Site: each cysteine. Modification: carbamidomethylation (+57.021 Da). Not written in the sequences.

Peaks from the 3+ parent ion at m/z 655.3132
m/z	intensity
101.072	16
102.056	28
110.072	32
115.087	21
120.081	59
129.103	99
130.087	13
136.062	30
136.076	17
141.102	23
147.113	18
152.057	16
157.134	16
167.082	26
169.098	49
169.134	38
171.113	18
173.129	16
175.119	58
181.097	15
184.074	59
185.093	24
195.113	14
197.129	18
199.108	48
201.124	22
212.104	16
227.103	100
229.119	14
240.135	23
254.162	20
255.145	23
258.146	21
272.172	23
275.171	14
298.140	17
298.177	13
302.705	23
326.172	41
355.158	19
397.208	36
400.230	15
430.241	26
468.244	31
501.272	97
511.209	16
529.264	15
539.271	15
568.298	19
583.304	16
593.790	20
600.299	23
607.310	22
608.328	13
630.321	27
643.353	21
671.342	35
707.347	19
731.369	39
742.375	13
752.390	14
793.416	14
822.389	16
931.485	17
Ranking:
  SGGPM(ox)S(ph)PPILSLTEASAPR, 50%
  S(ph)GGPM(ox)SPPILSLTEASAPR, 35%
Marked peaks under the best match: 175.119 is y1, 272.172 is y2, 430.241 is y4, 630.321 is y6, 731.369 is y7, 931.485 is y9, 254.162 is y2-H2O, 255.145 is y2-NH3, 184.074 is b3-H2O, 822.389 is b9-H3PO4, 212.104 is internal-GGP, 102.056 is imm E

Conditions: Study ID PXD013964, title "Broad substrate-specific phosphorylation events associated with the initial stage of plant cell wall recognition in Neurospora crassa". In terms of species, the sample is from Neurospora crassa. The sample: strain: FGSC 2489; genotype: wild type; medium: Vogel's salts, pre-grown on 2% sucrose; treatment: cellobiose; dose: 0.5%; time: 2 minute; extract: IMAC phosphopeptide enrichment. The experiment used Q Exactive as its mass spectrometer.